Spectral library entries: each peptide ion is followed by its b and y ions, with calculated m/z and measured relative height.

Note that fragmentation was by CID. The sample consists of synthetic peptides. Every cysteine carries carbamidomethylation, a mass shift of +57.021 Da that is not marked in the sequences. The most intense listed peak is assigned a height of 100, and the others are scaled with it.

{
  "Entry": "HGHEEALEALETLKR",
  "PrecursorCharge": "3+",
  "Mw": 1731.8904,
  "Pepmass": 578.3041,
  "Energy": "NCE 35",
  "mass_to_charge": [166.577,175.119,195.088,259.176,295.620,303.214,323.698,331.138,332.147,380.240,387.680,416.298,452.201,461.189,480.280,487.720,517.346,536.822,544.262,572.340,590.232,608.783,636.862,646.388,659.307,661.269,701.383,759.472,769.912,774.353,779.897,798.423,830.509,903.396,959.552,974.433,1072.636,1087.517,1216.559],
  "rel_int": [2.4,12.0,13.3,2.4,7.2,6.0,8.4,21.7,4.8,12.0,12.0,30.1,50.6,4.8,10.8,86.8,39.8,7.2,12.0,95.2,6.0,4.8,12.0,48.2,13.3,22.9,25.3,48.2,100.0,14.5,12.0,42.2,21.7,14.5,15.7,14.5,2.4,2.4,1.2],
  "annotation": ["b3^2","y1","b2","y4^2","b5^2","y2","y5^2","b6^2","b3","y6^2","b7^2","y3","b8^2","b4","y8^2","b9^2","y4","y9^2","b10^2","y10^2","b5","b11^2","y11^2","y5","b12^2","b6","y12^2","y6","y13^2","b7","b14^2","y14^2","y7","b8","y8","b9","y9","b10","b11"]
}

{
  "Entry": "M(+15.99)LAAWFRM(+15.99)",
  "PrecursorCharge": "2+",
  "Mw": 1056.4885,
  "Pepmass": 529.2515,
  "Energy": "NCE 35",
  "mass_to_charge": [166.053,261.127,322.154,332.164,399.192,403.201,446.729,455.734,469.223,589.280,655.302,726.339,736.349,797.376,892.450,910.460],
  "rel_int": [3.0,61.0,21.0,58.0,2.0,25.0,5.0,1.0,55.0,20.0,73.0,100.0,10.0,91.0,12.0,4.0],
  "annotation": ["y1","b2","y2","b3","y6^2","b4","b7^2","y7^2","y3","b5","y4","y5","b6","y6","b7","y7"]
}

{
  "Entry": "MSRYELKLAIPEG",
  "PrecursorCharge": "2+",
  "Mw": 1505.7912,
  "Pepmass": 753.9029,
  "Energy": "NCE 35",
  "mass_to_charge": [302.135,375.181,415.219,454.737,511.279,538.244,546.797,566.816,599.340,603.339,644.867,651.866,667.287,688.383,716.387,727.435,780.371,840.519,908.466,1021.550,1092.587,1205.671],
  "rel_int": [58.0,2.0,4.0,2.0,7.0,2.0,10.0,3.0,2.0,24.0,1.0,8.0,11.0,3.0,18.0,3.0,18.0,3.0,7.0,7.0,10.0,100.0],
  "annotation": ["y3","b3","y4","b7^2","b8^2","b4","b9^2","y10^2","y6","b10^2","y11^2","b11^2","b5","y12^2","b12^2","y7","b6","y8","b7","b8","b9","b10"]
}

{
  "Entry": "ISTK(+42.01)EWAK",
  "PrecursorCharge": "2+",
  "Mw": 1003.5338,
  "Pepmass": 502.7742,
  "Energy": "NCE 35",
  "mass_to_charge": [147.113,201.123,218.150,394.203,402.716,404.229,446.232,472.277,533.272,601.319,703.377,787.398,804.425,858.436,891.457],
  "rel_int": [3.0,23.0,6.0,67.0,83.0,15.0,19.0,5.0,24.0,5.0,25.0,6.0,100.0,16.0,50.0],
  "annotation": ["y1","b2","y2","b6^2","y6^2","y3","y7^2","b4","y4","b5","y5","b6","y6","b7","y7"]
}

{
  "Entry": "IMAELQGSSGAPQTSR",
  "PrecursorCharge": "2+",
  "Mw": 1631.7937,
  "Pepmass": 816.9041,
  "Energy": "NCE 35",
  "mass_to_charge": [262.151,363.199,445.212,538.260,558.296,588.310,659.347,686.354,694.842,716.369,743.376,760.362,803.401,830.408,890.433,917.440,947.454,974.461,1045.498,1075.513,1188.597,1270.610,1317.639,1371.657,1388.676,1458.689],
  "rel_int": [2.0,4.0,7.0,1.0,7.0,100.0,14.0,16.0,5.0,25.0,6.0,6.0,19.0,3.0,12.0,8.0,47.0,5.0,53.0,24.0,9.0,4.0,3.0,3.0,3.0,2.0],
  "annotation": ["y2","y3","b4","y11^2","b5","y5","y6","b6","y14^2","y7","b7","y15^2","y8","b8","y9","b9","y10","b10","b11","y11","y12","b13","y13","b14","y14","b15"]
}